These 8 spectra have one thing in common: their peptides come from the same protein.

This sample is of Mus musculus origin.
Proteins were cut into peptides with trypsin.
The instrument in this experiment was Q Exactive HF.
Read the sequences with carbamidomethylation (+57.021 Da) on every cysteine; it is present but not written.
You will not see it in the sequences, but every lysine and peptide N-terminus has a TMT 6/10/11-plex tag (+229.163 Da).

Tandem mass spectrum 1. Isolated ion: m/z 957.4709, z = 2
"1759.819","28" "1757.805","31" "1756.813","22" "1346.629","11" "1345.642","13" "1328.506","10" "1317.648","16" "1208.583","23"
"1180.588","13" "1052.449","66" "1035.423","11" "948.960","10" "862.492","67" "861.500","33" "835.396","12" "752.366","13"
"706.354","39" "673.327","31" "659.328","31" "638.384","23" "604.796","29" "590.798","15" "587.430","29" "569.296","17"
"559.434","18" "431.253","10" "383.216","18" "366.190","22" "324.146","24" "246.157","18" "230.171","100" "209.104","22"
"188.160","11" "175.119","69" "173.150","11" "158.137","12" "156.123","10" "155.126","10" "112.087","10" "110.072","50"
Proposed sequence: KCDGCEHWHAR (99%)
Explained peaks:
y1 175.119
y2 246.157
y3 383.216
y4 569.296
y5 706.354
y6 835.396
y8 1052.449
b1 587.430
b3 862.492
b6 1208.583
b6^2+ 604.796
b7 1345.642
b7^2+ 673.327
y3-NH3 366.190
y8-NH3 1035.423
a1 559.434
a6 1180.588
a7 1317.648
p-NH3^2+ 948.960
HA internal 209.104
HW internal 324.146
immonium H 110.072
immonium R-NH3 112.087
cleaved tag 230.171

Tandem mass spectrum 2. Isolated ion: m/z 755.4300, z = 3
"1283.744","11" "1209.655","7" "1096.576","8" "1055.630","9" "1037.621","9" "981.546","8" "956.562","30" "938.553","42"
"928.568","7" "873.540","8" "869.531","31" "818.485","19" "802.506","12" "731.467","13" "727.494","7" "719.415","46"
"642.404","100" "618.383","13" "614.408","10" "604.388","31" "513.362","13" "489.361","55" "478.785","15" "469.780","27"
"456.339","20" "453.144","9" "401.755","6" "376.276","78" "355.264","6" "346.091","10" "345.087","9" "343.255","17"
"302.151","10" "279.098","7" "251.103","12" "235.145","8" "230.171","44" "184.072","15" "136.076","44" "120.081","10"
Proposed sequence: LLGEINSVIDYVDDIK (90%)
Explained peaks:
y1 376.276
y2 489.361
y3 604.388
y4 719.415
y5 818.485
y6 981.546
y7 1096.576
y8 1209.655
b1 343.255
b2 456.339
b3 513.362
b4 642.404
b6 869.531
b7 956.562
b8 1055.630
b10 1283.744
b7-H2O 938.553
b8-H2O 1037.621
a4 614.408
a7 928.568
DY-CO internal 251.103
DY internal 279.098
immonium Y 136.076
cleaved tag 230.171

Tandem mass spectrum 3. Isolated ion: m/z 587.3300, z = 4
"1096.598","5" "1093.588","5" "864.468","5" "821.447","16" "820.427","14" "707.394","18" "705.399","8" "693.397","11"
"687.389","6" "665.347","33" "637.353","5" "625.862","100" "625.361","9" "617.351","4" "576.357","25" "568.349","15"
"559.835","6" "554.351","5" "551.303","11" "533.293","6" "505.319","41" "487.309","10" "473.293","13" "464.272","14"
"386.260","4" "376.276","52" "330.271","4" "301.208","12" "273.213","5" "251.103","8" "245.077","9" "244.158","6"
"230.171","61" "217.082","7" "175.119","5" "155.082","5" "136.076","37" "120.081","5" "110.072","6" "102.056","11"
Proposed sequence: AYSNIKDYIDEAEK (99%)
Explained peaks:
y1 376.276
y2 505.319
y3 576.357
y4 705.399
y5 820.427
b1 301.208
b2 464.272
b3 551.303
b4 665.347
b6^2+ 568.349
b7^2+ 625.862
b8^2+ 707.394
b10^2+ 821.447
y2-H2O 487.309
y2-H2O^2+ 244.158
y4-H2O 687.389
b3-H2O 533.293
b6-NH3^2+ 559.835
b7-NH3^2+ 617.351
a1 273.213
a4 637.353
DE-CO internal 217.082
DE internal 245.077
YS internal 251.103
KD internal 473.293
immonium E 102.056
immonium Y 136.076
cleaved tag 230.171

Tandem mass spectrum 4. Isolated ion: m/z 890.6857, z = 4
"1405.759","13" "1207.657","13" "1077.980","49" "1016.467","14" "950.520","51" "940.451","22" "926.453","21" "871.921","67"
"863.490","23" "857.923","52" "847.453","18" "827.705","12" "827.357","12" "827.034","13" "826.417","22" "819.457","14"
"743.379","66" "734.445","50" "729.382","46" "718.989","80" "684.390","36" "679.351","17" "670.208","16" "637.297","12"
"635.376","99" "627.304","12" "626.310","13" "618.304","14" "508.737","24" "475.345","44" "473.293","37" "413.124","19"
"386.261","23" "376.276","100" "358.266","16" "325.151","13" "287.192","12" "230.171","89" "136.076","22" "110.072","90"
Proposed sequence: GVSPNYPRPCQPCHCDPTGSLSEVCVK (99%)
Explained peaks:
y1 376.276
y2 475.345
y3 635.376
y4 734.445
y5 863.490
y6 950.520
y9 1207.657
y11 1405.759
b1 287.192
b2 386.261
b3 473.293
b5 684.390
b6 847.453
b10^2+ 679.351
b11^2+ 743.379
b13^2+ 871.921
b14^2+ 940.451
b14^3+ 627.304
b16^2+ 1077.980
b16^3+ 718.989
a2 358.266
a6 819.457
HCD internal 413.124
PCHCD internal 670.208
immonium H 110.072
immonium Y 136.076
cleaved tag 230.171

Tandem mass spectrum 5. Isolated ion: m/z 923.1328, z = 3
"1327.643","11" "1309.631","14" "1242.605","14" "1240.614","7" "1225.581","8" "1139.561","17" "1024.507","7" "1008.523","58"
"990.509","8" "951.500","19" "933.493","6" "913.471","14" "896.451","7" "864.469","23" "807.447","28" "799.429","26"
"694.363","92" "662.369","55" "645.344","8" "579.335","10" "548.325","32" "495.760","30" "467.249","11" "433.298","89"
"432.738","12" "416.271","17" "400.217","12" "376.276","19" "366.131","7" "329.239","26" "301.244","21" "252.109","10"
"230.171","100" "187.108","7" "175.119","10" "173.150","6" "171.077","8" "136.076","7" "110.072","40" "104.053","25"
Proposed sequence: VSYDLGSGMTSVVSNQNHNDGK (99%)
Explained peaks:
y1 376.276
y2 433.298
y3 548.325
y4 662.369
y5 799.429
y5^2+ 400.217
y6 913.471
y9 1242.605
b1 329.239
b2 416.271
b3 579.335
b4 694.363
b5 807.447
b6 864.469
b7 951.500
b8 1008.523
b9 1139.561
b10 1240.614
b11 1327.643
y4-NH3 645.344
y6-NH3 896.451
y7-NH3 1024.507
y9-NH3 1225.581
b7-H2O 933.493
b8-H2O 990.509
b11-H2O 1309.631
a1 301.244
SV internal 187.108
NH internal 252.109
SYD internal 366.131
immonium M 104.053
immonium H 110.072
immonium Y 136.076
cleaved tag 230.171

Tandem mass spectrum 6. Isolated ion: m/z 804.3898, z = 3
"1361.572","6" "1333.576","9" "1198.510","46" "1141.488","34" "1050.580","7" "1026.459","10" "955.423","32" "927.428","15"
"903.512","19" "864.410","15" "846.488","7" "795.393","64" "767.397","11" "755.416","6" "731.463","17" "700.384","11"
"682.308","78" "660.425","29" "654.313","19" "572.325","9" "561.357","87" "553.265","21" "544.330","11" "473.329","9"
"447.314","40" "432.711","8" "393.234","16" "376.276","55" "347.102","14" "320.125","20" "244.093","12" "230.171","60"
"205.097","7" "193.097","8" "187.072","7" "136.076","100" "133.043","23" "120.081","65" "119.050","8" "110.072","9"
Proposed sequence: YCELCADGYFGDAVNAK (99%)
Explained peaks:
y1 376.276
y2 447.314
y3 561.357
y4 660.425
y5 731.463
y6 846.488
y7 903.512
y8 1050.580
b1 393.234
b2 553.265
b3 682.308
b4 795.393
b5 955.423
b6 1026.459
b7 1141.488
b8 1198.510
b9 1361.572
y3-NH3 544.330
a3 654.313
a4 767.397
a5 927.428
a9 1333.576
AD internal 187.072
FG internal 205.097
ADG internal 244.093
FGD internal 320.125
CAD internal 347.102
immonium F 120.081
immonium C(cam) 133.043
immonium Y 136.076
cleaved tag 230.171

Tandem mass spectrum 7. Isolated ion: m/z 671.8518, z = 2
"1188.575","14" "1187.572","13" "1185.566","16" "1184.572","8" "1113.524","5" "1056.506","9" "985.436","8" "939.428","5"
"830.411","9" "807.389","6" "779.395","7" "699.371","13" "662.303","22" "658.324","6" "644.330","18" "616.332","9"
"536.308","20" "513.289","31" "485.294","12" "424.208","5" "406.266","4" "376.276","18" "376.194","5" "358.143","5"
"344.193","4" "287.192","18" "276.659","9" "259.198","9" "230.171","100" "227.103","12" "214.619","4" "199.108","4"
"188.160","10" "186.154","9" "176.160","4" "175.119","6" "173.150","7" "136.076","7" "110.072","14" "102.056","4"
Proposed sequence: GPEMYCK (99%)
Explained peaks:
y1 376.276
y2 536.308
y3 699.371
y4 830.411
y6 1056.506
b1 287.192
b3 513.289
b4 644.330
b5 807.389
a1 259.198
a3 485.294
a4 616.332
a5 779.395
PEM internal 358.143
immonium E 102.056
immonium Y 136.076
cleaved tag 230.171

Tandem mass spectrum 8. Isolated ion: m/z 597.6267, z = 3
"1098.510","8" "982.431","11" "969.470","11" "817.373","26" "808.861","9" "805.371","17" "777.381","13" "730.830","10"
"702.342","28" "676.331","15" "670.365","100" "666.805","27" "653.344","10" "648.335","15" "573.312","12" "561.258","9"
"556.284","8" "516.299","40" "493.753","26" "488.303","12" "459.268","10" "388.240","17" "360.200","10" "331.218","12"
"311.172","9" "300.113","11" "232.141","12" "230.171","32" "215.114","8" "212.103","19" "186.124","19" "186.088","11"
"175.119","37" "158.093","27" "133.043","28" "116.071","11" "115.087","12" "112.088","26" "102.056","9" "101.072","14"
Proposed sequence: TGQCECRPNVQGR (99%)
Explained peaks:
y1 175.119
y2 232.141
y3 360.200
y4 459.268
y5 573.312
y6 670.365
y8^2+ 493.753
y12^2+ 730.830
b1 331.218
b2 388.240
b3 516.299
b4 676.331
b5 805.371
b7^2+ 561.258
b9^2+ 666.805
y1-NH3 158.093
y2-NH3 215.114
y5-NH3 556.284
y6-NH3 653.344
y8-NH3 969.470
y9-NH3 1098.510
a3 488.303
a4 648.335
a5 777.381
GQ internal 186.088
PN internal 212.103
PNV internal 311.172
immonium Q 101.072
immonium E 102.056
immonium R-NH3 112.088
immonium C(cam) 133.043
cleaved tag 230.171

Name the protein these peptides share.
Laminin subunit alpha-2 (Lama2, Q60675).